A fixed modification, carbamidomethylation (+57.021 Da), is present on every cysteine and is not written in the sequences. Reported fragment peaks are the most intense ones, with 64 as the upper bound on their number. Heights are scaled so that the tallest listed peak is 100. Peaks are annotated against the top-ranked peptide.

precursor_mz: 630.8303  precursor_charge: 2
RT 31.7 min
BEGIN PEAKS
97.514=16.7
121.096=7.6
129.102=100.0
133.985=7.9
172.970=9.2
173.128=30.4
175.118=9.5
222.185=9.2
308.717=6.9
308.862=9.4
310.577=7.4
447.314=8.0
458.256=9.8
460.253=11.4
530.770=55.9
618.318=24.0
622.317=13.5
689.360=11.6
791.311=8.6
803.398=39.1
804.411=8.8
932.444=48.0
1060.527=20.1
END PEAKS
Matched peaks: y(1) +R at 175.118, y(4) +GVE at 460.253, y(6) +SA at 618.318, y(7) +A at 689.360, y(8) +N at 803.398, y(9) +E at 932.444, y(10) +K at 1060.527, y(10) 2+ at 530.770, b(4) at 458.256, a(2) at 173.128, parent-NH3 2+ at 622.317
Possible identities:
1) SIKENASAGVER 99%
Modified residues: none
Elemental formula: C51H89N17O20
Calculated mass: 1259.6470 Da
Mass error: -0.7 ppm
Explained intensity: 58%
Backbone bonds with an ion: 7 of 11
Precursor neutral mass: 1259.646 Da

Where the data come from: Organisms in this study: Homo sapiens and Mus musculus. Digestion enzyme: trypsin. Instrument used: Q Exactive.